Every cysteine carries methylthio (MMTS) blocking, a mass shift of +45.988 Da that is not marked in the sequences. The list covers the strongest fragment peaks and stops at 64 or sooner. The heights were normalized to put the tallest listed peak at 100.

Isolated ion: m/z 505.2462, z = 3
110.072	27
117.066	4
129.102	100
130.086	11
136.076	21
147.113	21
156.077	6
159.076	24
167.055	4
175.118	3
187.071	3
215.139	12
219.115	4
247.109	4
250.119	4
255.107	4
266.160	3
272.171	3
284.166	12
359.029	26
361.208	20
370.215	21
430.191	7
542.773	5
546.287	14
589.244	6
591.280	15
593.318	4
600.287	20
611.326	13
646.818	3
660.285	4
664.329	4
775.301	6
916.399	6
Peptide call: DAKDTEDLRGEHK (0.99)
Protein: Trafficking protein particle complex III-specific subunit 85 (TRS85, P46944)
Protein's organism: Saccharomyces cerevisiae
Measured neutral mass: 1512.717 Da
Ions assigned:
110.072	27 <Imm-H>
117.066	4 <none>
129.102	100 <y1-H2O>
130.086	11 <y1-NH3>
136.076	21 <none>
147.113	21 <y1>
156.077	6 <none>
159.076	24 <a2>
167.055	4 <none>
175.118	3 <none>
187.071	3 <b2>
215.139	12 <none>
219.115	4 <none>
247.109	4 <none>
250.119	4 <none>
255.107	4 <none>
266.160	3 <y2-H2O>
272.171	3 <none>
284.166	12 <none>
359.029	26 <none>
361.208	20 <y6-H2O++>
370.215	21 <y6++>
430.191	7 <b4>
542.773	5 <y9++>
546.287	14 <none>
589.244	6 <none>
591.280	15 <y10-H2O++>
593.318	4 <none>
600.287	20 <y10++>
611.326	13 <none>
646.818	3 <none>
660.285	4 <b6>
664.329	4 <y11++>
775.301	6 <b7>
916.399	6 <none>

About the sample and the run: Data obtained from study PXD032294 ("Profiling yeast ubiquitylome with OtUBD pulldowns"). The sample under study is from Saccharomyces cerevisiae. The sample: material: whole cell lysate, affinity pulldown eluate; medium: YPD; time: mid-exponential phase. Digestion protease: trypsin. Acquisition was done on Q Exactive.